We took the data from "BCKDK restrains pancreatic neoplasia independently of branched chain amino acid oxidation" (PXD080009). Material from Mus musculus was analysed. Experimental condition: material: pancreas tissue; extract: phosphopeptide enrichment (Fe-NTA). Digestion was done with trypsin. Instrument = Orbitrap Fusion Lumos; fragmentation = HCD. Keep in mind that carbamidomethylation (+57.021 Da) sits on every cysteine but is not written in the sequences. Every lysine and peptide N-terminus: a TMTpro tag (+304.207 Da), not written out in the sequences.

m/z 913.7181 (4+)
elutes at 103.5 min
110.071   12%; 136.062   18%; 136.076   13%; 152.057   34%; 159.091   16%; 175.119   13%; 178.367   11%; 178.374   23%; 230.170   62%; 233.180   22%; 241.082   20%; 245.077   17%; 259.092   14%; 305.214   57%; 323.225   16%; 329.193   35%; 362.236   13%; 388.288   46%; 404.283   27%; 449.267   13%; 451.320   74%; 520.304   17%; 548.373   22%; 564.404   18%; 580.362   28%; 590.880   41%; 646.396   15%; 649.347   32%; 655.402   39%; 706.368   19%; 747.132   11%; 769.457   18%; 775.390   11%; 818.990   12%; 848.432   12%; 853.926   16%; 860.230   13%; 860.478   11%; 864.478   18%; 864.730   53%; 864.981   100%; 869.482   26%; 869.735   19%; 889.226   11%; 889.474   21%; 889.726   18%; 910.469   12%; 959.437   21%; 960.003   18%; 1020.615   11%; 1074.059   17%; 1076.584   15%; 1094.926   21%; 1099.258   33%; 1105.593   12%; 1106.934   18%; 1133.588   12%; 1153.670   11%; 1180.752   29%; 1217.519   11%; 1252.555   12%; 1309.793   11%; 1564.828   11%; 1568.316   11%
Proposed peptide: GSAEGS[Phospho]S[Phospho]DEEGKLVIDEPAKEK
P(correct): 0.99
Modifications: phosphorylation on S6 and phosphorylation on S7; Error: -1.2 ppm; Neutral mass: 3650.843 Da
Annotation: 305.214 is intact tag, 362.236 is b1, 449.267 is b2, 451.320 is y1, 520.304 is b3, 580.362 is y2, 590.880 is y5^2, 646.396 is y6-H2O^2, 649.347 is b4, 655.402 is y6^2, 706.368 is b5, 747.132 is y12^3, 769.457 is y8^2, 775.390 is b6-H3PO4, 818.990 is y9^2, 889.226 is precursor-H3PO4^4, 889.474 is precursor-H3PO4^4 13C, 889.726 is precursor-H3PO4^4 13C2, 1180.752 is y5, 1309.793 is y6